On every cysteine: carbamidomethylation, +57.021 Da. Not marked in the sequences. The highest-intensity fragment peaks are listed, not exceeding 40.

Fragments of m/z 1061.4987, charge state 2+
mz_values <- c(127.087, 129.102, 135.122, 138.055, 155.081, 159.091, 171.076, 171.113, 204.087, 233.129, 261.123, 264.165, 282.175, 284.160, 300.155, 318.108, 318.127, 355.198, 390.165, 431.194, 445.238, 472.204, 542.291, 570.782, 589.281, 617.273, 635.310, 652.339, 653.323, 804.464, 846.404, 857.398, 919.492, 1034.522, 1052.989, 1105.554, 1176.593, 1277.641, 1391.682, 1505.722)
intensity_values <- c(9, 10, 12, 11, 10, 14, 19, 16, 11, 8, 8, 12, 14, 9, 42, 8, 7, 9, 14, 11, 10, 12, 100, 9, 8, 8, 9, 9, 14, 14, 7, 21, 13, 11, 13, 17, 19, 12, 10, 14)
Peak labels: 135.122 y1-H2O | 159.091 Imm-W | 171.113 b2 | 233.129 int(PY-CO) | 261.123 int(PY) | 264.165 y2-H2O | 282.175 y2 | 300.155 b3 | 318.127 int(MW) | 390.165 int(PYE) | 431.194 b4 | 445.238 y3 | 542.291 y4 | 589.281 a5 | 617.273 b5 | 652.339 y5-H2O | 653.323 y5-NH3 | 804.464 y6 | 846.404 y14++ | 919.492 y7 | 1034.522 y8 | 1052.989 prec-NH3++ | 1105.554 y9 | 1176.593 y10 | 1277.641 y11 | 1391.682 y12 | 1505.722 y13
Proposed peptides:
- LGEMWNNTAADDK[Label:13C(6)]QPYEK[Label:13C(6)] (confidence 0.99)
PTMs: a heavy SILAC label on K13 and a heavy SILAC label on K18 | Formula: C79[13C]12H136N24O32S | Calculated monoisotopic mass: 2120.9876 Da | Mass error: -2.2 ppm | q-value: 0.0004 | From protein: High mobility group protein B1 (Hmgb1, P63158) | Position in protein: 129-146 | Species: Mus musculus | Observed mass: 2120.983 Da

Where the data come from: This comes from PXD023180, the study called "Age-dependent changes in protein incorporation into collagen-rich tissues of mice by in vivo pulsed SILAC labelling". The sample comes from Mus musculus. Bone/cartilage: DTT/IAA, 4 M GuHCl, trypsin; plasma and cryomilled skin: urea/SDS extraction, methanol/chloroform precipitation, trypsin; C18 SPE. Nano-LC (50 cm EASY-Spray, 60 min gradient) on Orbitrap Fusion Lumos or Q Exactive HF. Experimental condition: treatment: pulsed SILAC heavy lysine diet. The sample was digested using trypsin. Fragmentation used: HCD.